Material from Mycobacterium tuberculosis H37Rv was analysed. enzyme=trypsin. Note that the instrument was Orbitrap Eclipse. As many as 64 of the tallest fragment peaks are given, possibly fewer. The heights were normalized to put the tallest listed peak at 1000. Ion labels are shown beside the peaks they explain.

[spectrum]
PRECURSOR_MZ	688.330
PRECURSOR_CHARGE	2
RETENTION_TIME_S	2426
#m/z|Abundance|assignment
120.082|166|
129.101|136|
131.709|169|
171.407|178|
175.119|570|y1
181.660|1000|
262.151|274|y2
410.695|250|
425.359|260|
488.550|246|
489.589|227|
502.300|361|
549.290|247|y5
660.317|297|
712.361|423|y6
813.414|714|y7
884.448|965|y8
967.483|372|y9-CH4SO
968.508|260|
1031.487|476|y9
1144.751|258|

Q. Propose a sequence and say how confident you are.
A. {"AATTM[+15.9949]ATYSTVSR": "99%"}

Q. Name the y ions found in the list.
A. y1, y2, y5, y6, y7, y8 and y9.

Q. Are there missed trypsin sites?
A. No.

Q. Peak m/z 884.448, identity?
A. Ion y8 is the peak at m/z 884.448: the last 8 residues (ATYSTVSR), charge 1+.

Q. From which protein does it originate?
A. Uncharacterized PPE family protein PPE20 (PPE20, P9WI23), residues 149 to 161.